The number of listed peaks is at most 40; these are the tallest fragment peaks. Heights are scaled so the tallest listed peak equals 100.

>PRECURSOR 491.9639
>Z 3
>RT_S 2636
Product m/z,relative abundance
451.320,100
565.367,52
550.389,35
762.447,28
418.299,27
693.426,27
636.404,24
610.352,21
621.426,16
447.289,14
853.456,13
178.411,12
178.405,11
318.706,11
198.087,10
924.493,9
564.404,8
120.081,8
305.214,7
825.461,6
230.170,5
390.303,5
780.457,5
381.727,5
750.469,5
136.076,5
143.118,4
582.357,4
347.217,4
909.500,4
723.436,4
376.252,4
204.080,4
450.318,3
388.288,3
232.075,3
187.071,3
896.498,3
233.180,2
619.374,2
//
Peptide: [TMTpro]-LFAGC[Carbamidomethyl]AVK[TMTpro] (confident)
Mods: a TMTpro tag on the N-terminus, carbamidomethylation on C5 and a TMTpro tag on K8
Mass error: +1.9 ppm
Explained intensity: 66%
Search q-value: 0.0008
Observed mass: 1472.870 Da
Explained peaks:
  120.081 imm F
  204.080 int C[Carbamidomethyl]A-CO
  232.075 int C[Carbamidomethyl]A
  305.214 whole tag
  390.303 a1
  418.299 b1
  451.320 y1
  550.389 y2
  565.367 b2
  621.426 y3
  636.404 b3
  693.426 b4
  825.461 a5
  853.456 b5
  896.498 a6
  924.493 b6

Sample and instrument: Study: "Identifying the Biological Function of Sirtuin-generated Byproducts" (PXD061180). The specimen is from Homo sapiens. Conditions of this sample: strain: HCT116; material: cell lysate; extract: soluble fraction after 48-58 °C heat gradient; multiplexed treatments: water control, O-acetyl-ADP-ribose, ADP-ribose, nicotinamide, NAD, AMP (1 mM each). The digest was prepared with trypsin. The fragmentation method was HCD, and the measurements were made on Orbitrap Fusion Lumos.